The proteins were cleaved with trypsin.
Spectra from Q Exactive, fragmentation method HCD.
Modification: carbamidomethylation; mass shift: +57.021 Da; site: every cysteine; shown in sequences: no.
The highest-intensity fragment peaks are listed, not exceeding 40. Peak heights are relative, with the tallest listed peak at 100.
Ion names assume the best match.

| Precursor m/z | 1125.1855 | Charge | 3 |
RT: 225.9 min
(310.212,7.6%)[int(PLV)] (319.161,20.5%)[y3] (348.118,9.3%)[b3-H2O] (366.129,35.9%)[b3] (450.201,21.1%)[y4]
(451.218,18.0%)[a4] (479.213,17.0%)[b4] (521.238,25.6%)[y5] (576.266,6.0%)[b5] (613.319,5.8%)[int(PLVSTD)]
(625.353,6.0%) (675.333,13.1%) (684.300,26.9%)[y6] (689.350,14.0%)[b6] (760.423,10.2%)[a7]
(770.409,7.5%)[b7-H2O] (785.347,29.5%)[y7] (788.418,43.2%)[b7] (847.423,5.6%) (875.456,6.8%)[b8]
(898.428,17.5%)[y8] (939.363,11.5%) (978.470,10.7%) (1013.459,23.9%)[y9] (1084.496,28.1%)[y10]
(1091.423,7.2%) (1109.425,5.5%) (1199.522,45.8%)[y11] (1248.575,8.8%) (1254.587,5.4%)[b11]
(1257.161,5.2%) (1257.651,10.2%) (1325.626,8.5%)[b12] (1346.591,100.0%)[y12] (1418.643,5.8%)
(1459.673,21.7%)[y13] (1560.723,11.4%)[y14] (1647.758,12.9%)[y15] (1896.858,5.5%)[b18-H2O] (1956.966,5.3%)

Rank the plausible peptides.
YSDLPLVSTDYAGTNESTIFDADLTYAMGDK
Confidence in the match: confident, 99%
Lower-ranked matches: n/a

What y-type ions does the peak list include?
y3, y4, y5, y6, y7, y8, y9, y10, y11, y12, y13, y14 and y15.

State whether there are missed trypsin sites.
Zero missed sites.

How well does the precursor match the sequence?
theoretical_mz=1125.1817; error=+3.4 ppm.